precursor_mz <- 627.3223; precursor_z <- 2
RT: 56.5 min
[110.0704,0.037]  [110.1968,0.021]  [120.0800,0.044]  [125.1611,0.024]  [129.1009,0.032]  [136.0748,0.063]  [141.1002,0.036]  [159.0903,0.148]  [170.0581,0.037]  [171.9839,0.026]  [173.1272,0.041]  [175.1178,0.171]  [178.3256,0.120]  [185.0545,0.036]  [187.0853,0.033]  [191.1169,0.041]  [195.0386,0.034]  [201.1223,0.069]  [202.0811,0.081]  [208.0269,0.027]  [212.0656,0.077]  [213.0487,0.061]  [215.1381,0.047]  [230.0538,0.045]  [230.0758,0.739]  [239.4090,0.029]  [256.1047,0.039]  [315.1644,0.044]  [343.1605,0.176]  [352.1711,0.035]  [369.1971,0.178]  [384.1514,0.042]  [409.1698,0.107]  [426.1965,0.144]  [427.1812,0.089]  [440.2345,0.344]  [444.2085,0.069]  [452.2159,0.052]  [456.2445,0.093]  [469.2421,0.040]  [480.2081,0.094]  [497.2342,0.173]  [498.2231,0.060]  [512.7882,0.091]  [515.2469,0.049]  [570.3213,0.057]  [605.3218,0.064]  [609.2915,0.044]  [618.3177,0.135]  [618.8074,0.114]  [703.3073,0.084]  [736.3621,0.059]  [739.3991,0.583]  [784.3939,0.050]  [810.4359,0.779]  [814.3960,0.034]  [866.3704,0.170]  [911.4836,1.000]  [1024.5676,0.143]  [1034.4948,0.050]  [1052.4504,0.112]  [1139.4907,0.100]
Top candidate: DNLTALWAGHR - firm, 99%
Mods: none
Molecular formula: C55H84N18O16
Bonds covered: 7 of 10
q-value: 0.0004
Observed mass: 1252.630 Da
Assignments:
m/z 911.4836: y8
m/z 810.4359: y7
m/z 230.0758: b2
m/z 739.3991: y6
m/z 440.2345: y4
m/z 369.1971: y3
m/z 343.1605: b3
m/z 497.2342: b5-H2O
m/z 175.1178: y1
m/z 159.0903: imm(W)
m/z 426.1965: b4-H2O
m/z 1024.5676: y9
m/z 618.3177: precursor-H2O(2+)
m/z 618.8074: precursor-NH3(2+)
m/z 456.2445: y8(2+)
m/z 512.7882: y9(2+)
m/z 427.1812: b4-NH3
m/z 202.0811: a2
m/z 212.0656: b2-H2O
m/z 444.2085: b4
m/z 213.0487: b2-NH3
m/z 498.2231: b5-NH3
m/z 515.2469: b5
m/z 215.1381: int(LT)
m/z 315.1644: a3
m/z 609.2915: y5-NH3
m/z 110.0704: imm(H)
m/z 352.1711: y3-NH3

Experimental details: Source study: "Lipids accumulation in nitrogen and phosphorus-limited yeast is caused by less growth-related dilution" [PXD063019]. The study's record names Yarrowia lipolytica and Rhodotorula toruloides. Conditions of this sample: strain: IFO0880; material: cells; method: label-free data-dependent acquisition, Orbitrap Fusion Lumos. Digestion of the proteins employed trypsin. Fragmentation = HCD.